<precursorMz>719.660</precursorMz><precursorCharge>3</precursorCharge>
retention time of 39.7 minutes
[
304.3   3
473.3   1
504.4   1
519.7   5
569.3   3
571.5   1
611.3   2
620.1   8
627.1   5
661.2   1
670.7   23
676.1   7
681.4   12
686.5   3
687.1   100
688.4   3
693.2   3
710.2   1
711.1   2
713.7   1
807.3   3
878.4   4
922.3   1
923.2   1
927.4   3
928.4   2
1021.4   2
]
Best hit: [+229.1629]-AGPAASRES[+79.9663]VDSSEAEER
Match confidence: 65%
Competing matches: [+229.1629]-AGPAAS[+79.9663]RESVDSSEAEER 25%
These differ only in where the modification sits.
Protein match: RIKEN cDNA 5031439G07 gene (5031439G07Rik, B1APX2); Protein's organism: Mus musculus
Ions assigned under the best match: 304.3 [y2] | 519.7 [b9-H3PO4^2+] | 620.1 [y17^3+] | 627.1 [b11-H3PO4^2+] | 670.7 [b12-H3PO4^2+] | 676.1 [b11^2+] | 687.1 [p-H3PO4^3+] | 688.4 [y12-H3PO4^2+] | 807.3 [y7] | 878.4 [b16-H3PO4^2+] | 927.4 [b16^2+] | 1021.4 [y9]

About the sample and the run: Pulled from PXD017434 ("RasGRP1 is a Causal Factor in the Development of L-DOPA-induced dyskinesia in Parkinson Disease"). The sample was prepared from Mus musculus. Recorded for this sample: material: striatum; treatment: L-DOPA; extract: phosphopeptide enrichment (Fe-NTA). enzyme=trypsin. Spectra were acquired by CID fragmentation; the instrument was Orbitrap Fusion. The fragment scans are low resolution (about ±0.5 m/z).